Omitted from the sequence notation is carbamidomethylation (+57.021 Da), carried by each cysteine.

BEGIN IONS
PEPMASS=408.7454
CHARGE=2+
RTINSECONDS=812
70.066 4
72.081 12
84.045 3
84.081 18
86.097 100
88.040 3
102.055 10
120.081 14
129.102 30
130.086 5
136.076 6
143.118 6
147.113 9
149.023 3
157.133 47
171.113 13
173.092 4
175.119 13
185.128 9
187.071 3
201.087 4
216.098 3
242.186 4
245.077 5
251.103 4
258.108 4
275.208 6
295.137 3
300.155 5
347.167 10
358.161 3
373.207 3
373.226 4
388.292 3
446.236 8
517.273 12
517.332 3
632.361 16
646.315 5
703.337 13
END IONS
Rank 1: ALDEIKK
P(correct): 50%
Other contenders: AIDELKK [50%]
These differ only by I and L, which have the same mass.
Neutral mass: 815.476 Da
Identified fragments, taking the likeliest candidate: immonium L/I at 86.097, a2 at 157.133, y1-H2O at 129.102, immonium K-NH3 at 84.081, y5 at 632.361, immonium E at 102.055, b2 at 185.128, y1 at 147.113, y2 at 275.208, int(DE) at 245.077, b3 at 300.155, y1-NH3 at 130.086, y6²⁺ at 373.226, int(IK) at 242.186, immonium D at 88.040, immonium E-H2O at 84.045, int(LDE) at 358.161, y3 at 388.292, y4 at 517.332
Another precursor seems to contribute: LGEAVGDR/2 at m/z 408.71, with b2 at 171.113, y1 at 175.119, y3 at 347.167, y4 at 446.236, y5 at 517.273, y6 at 646.315, y7 at 703.337

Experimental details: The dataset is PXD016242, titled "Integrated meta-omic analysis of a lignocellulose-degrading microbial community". Experimental condition: organism: SEM1b microbial consortium (Ruminiclostridium thermocellum, Coprothermobacter proteolyticus, Methanothermobacter thermautotrophicus and others); material: cells from culture; medium: spruce cellulose medium; time: 23 h. Proteins were digested with trypsin. Instrument: Q Exactive (fragmentation by HCD).